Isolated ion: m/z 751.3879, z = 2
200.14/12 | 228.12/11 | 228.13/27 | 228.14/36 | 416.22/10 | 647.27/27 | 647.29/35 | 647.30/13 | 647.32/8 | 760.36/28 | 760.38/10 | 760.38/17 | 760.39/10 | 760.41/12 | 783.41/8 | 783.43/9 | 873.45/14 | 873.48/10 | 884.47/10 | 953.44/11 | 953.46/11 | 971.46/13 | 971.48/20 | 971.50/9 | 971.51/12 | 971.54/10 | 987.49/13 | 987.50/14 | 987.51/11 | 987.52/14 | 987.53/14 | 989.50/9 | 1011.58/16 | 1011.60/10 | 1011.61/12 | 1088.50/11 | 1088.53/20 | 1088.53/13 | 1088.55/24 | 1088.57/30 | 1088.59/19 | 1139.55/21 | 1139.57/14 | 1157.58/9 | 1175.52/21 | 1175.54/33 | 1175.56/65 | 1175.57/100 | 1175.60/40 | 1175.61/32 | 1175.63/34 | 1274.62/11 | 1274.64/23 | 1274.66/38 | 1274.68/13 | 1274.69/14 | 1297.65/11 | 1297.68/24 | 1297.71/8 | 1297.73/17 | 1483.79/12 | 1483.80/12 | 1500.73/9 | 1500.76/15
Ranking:
1. AGVVSTNLIRNGDW 0.99
Modified residues: none; Chemical formula: C65H104N20O21; Monoisotopic mass: 1500.7685 Da
Marked peaks: 1175.57 = y10 | 1274.66 = y11 | 228.14 = b3 | 647.29 = y5 | 1297.68 = b13 | 1088.55 = y9 | 987.50 = y8 | 873.45 = y7 | 200.14 = a3 | 1011.60 = b10 | 760.38 = y6 | 1157.58 = y10-H2O

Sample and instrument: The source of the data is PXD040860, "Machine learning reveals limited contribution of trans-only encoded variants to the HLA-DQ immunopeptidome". Species of origin: Homo sapiens. The sample: run type: fraction series; strain: IHW09052; material: HLA-homozygous B lymphoblastoid cells; medium: RPMI with 15% fetal bovine serum and sodium pyruvate; extract: HLA-DQ-bound peptides (SPVL3 antibody affinity eluate); fraction: RP-HPLC fraction 22. No digest: the peptides were measured without adding a protease. Instrument | TripleTOF 5600.